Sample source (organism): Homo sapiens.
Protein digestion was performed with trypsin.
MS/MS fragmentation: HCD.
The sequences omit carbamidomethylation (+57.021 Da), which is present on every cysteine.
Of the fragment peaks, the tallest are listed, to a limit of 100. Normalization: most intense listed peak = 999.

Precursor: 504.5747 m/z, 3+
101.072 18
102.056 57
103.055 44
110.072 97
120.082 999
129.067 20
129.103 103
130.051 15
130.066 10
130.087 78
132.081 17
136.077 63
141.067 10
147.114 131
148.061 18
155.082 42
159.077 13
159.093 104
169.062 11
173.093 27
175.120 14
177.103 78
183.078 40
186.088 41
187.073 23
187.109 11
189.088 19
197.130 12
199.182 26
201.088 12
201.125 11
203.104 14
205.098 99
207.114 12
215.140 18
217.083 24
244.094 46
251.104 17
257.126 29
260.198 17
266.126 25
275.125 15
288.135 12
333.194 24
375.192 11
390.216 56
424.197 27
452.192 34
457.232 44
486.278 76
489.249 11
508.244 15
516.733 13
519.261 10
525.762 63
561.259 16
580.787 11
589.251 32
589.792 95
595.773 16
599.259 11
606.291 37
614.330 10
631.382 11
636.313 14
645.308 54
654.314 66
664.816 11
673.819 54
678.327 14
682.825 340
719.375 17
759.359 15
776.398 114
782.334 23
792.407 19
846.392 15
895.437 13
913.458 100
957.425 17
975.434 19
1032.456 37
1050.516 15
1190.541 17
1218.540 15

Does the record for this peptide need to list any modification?
Yes. The peptide carries the following: deamidation on Q3.

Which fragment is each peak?
internal GA-CO: 101.072
immonium E: 102.056
immonium H: 110.072
immonium F: 120.082
internal GA: 129.067
y1-H2O: 129.103
y1-NH3: 130.087
y1: 147.114
internal GQ(deam)-CO: 159.077
immonium W: 159.093
a2: 177.103
internal GQ(deam): 187.073
internal SE-CO: 189.088
internal LS: 201.125
b2: 205.098
internal SE: 217.083
internal GQ(deam)G: 244.094
internal GAH: 266.126
internal HH: 275.125
y2: 333.194
y3: 390.216
y8 2+: 457.232
y4: 519.261
y9 2+: 525.762
y11-H2O 2+: 580.787
y11 2+: 589.792
b6: 599.259
y5: 606.291
y12-H2O 2+: 645.308
y12 2+: 654.314
y13-H2O 2+: 673.819
y13 2+: 682.825
y6: 719.375
y7: 776.398
y8: 913.458
y9: 1050.516

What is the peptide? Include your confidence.
FGQ(deam)GAHHGLSEGWK
Probability: 99%
Other contenders: none

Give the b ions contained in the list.
b2 and b6.

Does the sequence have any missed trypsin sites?
It has none.